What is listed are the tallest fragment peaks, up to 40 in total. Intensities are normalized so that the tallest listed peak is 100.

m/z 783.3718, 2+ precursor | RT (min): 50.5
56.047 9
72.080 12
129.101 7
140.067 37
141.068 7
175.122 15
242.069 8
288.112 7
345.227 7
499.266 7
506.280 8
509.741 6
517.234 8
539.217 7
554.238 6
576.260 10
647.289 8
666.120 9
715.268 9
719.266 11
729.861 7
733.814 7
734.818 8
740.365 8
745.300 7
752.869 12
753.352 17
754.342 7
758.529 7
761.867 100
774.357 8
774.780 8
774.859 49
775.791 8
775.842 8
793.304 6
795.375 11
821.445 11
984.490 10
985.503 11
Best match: none found
Observed mass: 1564.729 Da

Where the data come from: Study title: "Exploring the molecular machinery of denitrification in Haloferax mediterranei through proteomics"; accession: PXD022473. Sample from Haloferax mediterranei ATCC 33500. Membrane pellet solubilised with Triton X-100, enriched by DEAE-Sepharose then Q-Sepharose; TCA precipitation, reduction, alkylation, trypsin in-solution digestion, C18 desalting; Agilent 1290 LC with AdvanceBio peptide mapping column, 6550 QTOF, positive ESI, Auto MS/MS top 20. Experimental condition: strain: R-4 (ATCC 33500); material: membrane fraction (detergent micelles); genotype: wild type; treatment: anaerobic with 50 mM nitrate (denitrifying); time: 6 days anaerobic incubation; medium: 20% salt water with 0.5% yeast extract; extract: Triton X-100 solubilised membrane proteins; method: reversed-phase peptide LC, positive ESI QTOF, Auto MS/MS. The digest was prepared with trypsin. Fragmentation method: CID.